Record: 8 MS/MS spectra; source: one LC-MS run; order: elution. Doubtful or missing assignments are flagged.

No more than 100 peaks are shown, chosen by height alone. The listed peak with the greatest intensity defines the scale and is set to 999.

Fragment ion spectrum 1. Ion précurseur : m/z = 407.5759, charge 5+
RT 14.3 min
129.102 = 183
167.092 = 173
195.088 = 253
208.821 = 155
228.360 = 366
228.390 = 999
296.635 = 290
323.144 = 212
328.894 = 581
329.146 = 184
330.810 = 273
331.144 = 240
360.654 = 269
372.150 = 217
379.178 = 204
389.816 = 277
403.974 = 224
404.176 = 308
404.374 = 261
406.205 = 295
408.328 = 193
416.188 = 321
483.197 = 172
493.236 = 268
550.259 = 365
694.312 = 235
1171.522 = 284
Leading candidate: HGSGSGHSSSHGQHGSGSGRSS
Chance of being right: 90%
Other contenders: none found
Peak identities:
493.236 → y5+
550.259 → y6+
694.312 → y8+
416.188 → y9++
195.088 → b2+
483.197 → b6+
167.092 → a2+
403.974 → precursor-H2O^5
404.176 → precursor-NH3^5
404.374 → precursor-NH3^5 iso1

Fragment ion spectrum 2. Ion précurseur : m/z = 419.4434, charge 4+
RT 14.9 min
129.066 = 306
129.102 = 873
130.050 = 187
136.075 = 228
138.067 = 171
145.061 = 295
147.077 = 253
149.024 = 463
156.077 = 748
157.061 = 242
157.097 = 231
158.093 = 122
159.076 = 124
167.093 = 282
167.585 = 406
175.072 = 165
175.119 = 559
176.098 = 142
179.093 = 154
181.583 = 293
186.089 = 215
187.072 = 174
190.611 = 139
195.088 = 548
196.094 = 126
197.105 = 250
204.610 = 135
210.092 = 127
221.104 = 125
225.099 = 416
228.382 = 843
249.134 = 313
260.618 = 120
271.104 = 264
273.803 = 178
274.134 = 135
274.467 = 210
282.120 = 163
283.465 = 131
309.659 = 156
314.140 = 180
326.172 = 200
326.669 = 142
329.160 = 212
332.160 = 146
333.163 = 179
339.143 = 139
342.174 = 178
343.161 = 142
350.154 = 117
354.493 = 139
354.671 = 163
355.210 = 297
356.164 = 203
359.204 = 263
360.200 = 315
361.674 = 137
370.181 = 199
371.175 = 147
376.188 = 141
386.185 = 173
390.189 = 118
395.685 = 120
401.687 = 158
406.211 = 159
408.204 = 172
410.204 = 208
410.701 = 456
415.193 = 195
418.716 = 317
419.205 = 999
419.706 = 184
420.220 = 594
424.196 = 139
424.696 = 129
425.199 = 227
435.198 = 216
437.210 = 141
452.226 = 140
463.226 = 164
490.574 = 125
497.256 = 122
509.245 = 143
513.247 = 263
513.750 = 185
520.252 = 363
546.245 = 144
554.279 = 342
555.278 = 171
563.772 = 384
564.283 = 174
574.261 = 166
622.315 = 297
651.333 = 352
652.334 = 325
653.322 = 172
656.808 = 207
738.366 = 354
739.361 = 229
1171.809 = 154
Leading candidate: HSHGETGNRHSDSPR at M+1
Chance of being right: 80%
Other contenders: something unlisted, probability 20%
Peak identities:
175.119 → y1+
359.204 → y3+
513.247 → y9++
563.772 → y10++
376.188 → y10+++
656.808 → y12++
225.099 → b2+
181.583 → b3++
210.092 → b4++
158.093 → y1-NH3+
342.174 → y3-NH3+
197.105 → a2+
513.750 → y9++ iso1

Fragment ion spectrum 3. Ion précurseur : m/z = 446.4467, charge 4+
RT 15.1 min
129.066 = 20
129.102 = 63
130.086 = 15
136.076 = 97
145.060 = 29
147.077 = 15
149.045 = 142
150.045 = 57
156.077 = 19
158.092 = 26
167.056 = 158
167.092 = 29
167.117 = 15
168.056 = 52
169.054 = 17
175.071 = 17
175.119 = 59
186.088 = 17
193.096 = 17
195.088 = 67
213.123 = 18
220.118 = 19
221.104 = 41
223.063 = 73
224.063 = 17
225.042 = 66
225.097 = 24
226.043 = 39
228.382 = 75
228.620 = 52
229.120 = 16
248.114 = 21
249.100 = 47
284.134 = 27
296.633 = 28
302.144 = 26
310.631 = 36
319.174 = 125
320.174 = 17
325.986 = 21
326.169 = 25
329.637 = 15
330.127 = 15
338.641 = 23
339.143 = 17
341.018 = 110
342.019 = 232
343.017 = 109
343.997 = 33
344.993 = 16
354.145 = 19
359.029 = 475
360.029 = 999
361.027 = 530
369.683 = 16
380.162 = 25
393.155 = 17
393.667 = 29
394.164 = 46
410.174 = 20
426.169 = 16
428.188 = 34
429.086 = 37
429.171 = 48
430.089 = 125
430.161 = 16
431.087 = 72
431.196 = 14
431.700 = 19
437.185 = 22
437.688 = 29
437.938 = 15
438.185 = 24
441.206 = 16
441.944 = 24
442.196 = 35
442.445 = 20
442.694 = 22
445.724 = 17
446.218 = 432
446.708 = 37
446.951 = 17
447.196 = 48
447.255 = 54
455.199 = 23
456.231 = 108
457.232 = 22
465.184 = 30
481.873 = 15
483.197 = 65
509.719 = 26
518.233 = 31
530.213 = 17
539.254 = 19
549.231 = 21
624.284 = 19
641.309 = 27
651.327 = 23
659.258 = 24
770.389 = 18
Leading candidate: QHGSGSGHSSGYGQHGSR
Chance of being right: 90%
Other contenders: none found
Peak identities:
175.119 → y1+
319.174 → y3+
456.231 → y4+
228.620 → y4++
641.309 → y6+
431.196 → y8++
518.233 → y10++
410.174 → b4+
158.092 → y1-NH3+
302.144 → y3-NH3+
284.134 → y5-NH3++
624.284 → y6-NH3+
509.719 → y10-NH3++
248.114 → b2-H2O+
249.100 → b2-NH3+
393.155 → b4-NH3+
225.097 → b5-H2O++
441.944 → precursor-H2O++++
442.196 → precursor-NH3++++
136.076 → Y immonium
229.120 → y4++ iso1
320.174 → y3+ iso1
442.445 → precursor-NH3++++ iso1
442.694 → precursor-NH3++++ iso2
457.232 → y4+ iso1

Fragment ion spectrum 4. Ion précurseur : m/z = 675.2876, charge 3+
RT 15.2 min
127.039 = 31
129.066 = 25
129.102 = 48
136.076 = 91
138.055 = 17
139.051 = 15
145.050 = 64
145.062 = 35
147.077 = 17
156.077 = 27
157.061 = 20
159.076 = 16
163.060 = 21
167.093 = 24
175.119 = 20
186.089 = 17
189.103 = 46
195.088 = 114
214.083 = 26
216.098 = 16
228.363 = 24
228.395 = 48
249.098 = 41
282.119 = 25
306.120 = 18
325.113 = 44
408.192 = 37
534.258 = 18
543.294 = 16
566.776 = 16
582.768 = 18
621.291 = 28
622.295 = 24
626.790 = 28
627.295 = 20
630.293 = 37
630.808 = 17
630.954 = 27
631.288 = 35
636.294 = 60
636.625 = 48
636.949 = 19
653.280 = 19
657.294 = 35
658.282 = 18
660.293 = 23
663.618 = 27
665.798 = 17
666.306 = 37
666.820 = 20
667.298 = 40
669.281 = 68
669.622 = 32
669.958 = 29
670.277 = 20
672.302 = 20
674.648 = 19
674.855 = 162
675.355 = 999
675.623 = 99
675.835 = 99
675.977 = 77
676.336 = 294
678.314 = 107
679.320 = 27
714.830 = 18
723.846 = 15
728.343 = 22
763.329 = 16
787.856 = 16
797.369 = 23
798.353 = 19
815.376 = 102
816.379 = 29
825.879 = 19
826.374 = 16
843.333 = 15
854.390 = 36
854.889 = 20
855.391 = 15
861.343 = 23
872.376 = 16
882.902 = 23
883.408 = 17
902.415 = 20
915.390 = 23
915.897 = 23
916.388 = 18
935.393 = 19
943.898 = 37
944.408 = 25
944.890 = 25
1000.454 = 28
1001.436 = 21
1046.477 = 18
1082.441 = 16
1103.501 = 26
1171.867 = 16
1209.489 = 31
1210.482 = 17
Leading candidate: HGSSSGSSSSYGQHGSGSRQS
Chance of being right: 99%
Other contenders: none found
Peak identities:
534.258 → y5+
621.291 → y6+
678.314 → y7+
815.376 → y8+
408.192 → y8++
1000.454 → y10+
915.390 → y19++
943.898 → y20++
195.088 → b2+
282.119 → b3+
861.343 → b10+
1209.489 → b13+
216.098 → y2-H2O+
797.369 → y8-H2O+
798.353 → y8-NH3+
660.293 → y13-H2O++
935.393 → y20-NH3++
843.333 → b10-H2O+
167.093 → a2+
669.281 → precursor-H2O+++
136.076 → Y immonium
669.622 → precursor-H2O+++ iso1
669.958 → precursor-H2O+++ iso2
679.320 → y7+ iso1
816.379 → y8+ iso1
915.897 → y19++ iso1
1210.482 → b13+ iso1

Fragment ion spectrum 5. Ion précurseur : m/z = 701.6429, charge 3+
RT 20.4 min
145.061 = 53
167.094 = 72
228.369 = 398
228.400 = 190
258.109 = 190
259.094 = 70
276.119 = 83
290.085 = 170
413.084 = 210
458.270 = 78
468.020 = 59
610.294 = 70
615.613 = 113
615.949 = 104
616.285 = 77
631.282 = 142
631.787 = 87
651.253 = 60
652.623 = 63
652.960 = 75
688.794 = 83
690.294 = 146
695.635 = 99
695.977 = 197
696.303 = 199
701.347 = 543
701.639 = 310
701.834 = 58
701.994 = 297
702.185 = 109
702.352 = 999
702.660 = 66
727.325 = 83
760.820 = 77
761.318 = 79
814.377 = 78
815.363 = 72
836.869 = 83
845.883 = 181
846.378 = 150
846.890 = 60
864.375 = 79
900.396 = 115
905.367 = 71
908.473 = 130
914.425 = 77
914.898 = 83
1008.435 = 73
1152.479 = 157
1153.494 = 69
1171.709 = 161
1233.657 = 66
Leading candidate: SSSRGPYESGSGHSSGLGHQE
Chance of being right: 90%
Other contenders: none found
Peak identities:
276.119 → y2+
727.325 → y7+
814.377 → y8+
864.375 → b8+
1008.435 → b10+
1152.479 → b12+
688.794 → b14++
760.820 → b16++
845.883 → b18++
258.109 → y2-H2O+
259.094 → y2-NH3+
836.869 → b18-H2O++
695.635 → precursor-H2O+++
695.977 → precursor-NH3+++
701.639 → precursor+++
761.318 → b16++ iso1
846.378 → b18++ iso1

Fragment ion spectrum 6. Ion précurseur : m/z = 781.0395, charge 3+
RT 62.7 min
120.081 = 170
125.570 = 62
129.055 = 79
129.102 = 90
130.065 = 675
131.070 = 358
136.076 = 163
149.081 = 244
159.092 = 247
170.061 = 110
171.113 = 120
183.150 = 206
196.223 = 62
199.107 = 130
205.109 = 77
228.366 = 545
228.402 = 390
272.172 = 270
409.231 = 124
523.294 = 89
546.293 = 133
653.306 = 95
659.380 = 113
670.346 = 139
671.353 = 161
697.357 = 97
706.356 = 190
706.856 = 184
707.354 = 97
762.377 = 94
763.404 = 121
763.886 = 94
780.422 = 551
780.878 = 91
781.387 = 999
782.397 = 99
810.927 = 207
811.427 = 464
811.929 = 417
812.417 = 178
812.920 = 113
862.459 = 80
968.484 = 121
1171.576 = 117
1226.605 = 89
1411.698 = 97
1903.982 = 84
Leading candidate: AGAPAGAGGHSN[Deamidated]HRHHAHHAHPR
Chance of being right: 60%
Other contenders: something unlisted, probability 40%
Peak identities:
272.172 → y2+
409.231 → y3+

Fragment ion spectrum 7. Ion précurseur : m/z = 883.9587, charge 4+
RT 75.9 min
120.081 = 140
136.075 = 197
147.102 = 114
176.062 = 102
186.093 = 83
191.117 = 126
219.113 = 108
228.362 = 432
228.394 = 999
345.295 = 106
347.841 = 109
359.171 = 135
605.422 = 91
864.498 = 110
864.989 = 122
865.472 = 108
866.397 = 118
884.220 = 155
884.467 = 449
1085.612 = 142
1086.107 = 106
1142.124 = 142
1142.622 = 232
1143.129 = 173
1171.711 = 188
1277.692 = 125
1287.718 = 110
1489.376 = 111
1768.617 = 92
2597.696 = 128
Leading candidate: AFSAVDTDGNGTINAQELGAALKATGKNLSEAQLR at M+1
Chance of being right: 55%
Other contenders: something unlisted, probability 45%
Peak identities:
1287.718 → y12+
864.498 → y17++
1142.124 → y22++
1277.692 → y25++
219.113 → b2+
359.171 → b4-H2O+
191.117 → a2+
120.081 → F immonium
1142.622 → y22++ iso1
1143.129 → y22++ iso2

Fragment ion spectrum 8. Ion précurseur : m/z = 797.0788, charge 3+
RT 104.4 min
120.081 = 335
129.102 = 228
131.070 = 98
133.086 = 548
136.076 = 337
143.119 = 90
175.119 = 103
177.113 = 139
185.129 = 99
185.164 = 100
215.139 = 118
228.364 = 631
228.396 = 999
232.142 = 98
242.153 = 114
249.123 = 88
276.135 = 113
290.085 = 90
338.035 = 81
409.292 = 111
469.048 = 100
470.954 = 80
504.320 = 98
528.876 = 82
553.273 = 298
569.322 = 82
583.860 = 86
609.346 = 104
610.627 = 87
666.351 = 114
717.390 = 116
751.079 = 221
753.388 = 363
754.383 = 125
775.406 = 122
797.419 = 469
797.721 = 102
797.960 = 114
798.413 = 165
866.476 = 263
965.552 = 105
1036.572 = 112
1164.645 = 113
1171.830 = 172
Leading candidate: TFNTPAM[Oxidation]YVAIQAVLSLYASGR
Chance of being right: 90%
Other contenders: none found
Peak identities:
175.119 → y1+
232.142 → y2+
553.273 → y5+
666.351 → y6+
753.388 → y7+
866.476 → y8+
965.552 → y9+
1036.572 → y10+
1164.645 → y11+
249.123 → b2+
120.081 → F immonium
136.076 → Y immonium

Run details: Species in the dataset: Homo sapiens and Mus musculus. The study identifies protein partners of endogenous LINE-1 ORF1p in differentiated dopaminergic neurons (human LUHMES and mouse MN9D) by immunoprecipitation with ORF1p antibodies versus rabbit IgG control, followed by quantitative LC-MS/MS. Digestion: trypsin. MS instrument: Orbitrap Exploris 480 | fragmentation: HCD.